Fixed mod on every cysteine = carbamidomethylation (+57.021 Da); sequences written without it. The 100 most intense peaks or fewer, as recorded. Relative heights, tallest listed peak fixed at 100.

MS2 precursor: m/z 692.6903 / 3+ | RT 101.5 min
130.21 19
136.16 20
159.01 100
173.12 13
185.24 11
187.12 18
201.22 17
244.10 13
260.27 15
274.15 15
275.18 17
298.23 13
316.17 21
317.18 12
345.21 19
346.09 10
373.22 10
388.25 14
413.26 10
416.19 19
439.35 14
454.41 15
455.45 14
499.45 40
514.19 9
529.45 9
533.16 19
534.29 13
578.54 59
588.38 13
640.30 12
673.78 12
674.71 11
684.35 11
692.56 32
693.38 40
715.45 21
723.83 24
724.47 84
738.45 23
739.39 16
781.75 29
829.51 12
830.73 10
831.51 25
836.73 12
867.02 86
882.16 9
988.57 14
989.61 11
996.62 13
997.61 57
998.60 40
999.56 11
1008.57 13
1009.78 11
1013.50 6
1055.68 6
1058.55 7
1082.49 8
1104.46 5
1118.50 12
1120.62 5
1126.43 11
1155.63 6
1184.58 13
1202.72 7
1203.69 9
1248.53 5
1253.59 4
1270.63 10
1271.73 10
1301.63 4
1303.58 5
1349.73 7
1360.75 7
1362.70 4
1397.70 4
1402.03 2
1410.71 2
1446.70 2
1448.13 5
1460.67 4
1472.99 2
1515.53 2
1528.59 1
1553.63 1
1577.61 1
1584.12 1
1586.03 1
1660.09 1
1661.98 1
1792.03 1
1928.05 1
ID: TGWAVDPFGHTATQAYLLK [very strong]
Modified residues: none; Calculated monoisotopic mass: 2075.0476 Da; Share of listed intensity explained: 18%; Backbone bonds with an ion: 12 of 18; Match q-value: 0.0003; From protein: Alpha-mannosidase (man2a1, A0A0R4IVS5); Taxon: Danio rerio; Measured neutral mass: 2075.049 Da; Stretches of unproven order: T1-G2, G9-H10, T13-Y16, L18-K19
Identified fragments: immonium Y 136.16, b3++ 173.12, y3++ 187.12, y2 260.27, b3 345.21, y3 373.22, a4 388.25, b4 416.19, y8++ 454.41, y17+++ 640.30, y13++ 723.83, y14++ 781.75, y7 836.73, y9 1008.57, y11 1202.72, y12 1349.73, y13 1446.70

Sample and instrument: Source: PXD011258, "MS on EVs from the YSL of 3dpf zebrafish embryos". The analysed material came from Danio rerio. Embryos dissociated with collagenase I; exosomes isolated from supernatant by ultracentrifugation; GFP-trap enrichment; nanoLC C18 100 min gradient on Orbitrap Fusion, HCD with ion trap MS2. Enzyme used for proteolysis: trypsin. Peptides were fragmented with HCD and the spectra were recorded on LTQ Orbitrap. MS2 resolution: low (0.5 m/z tolerance).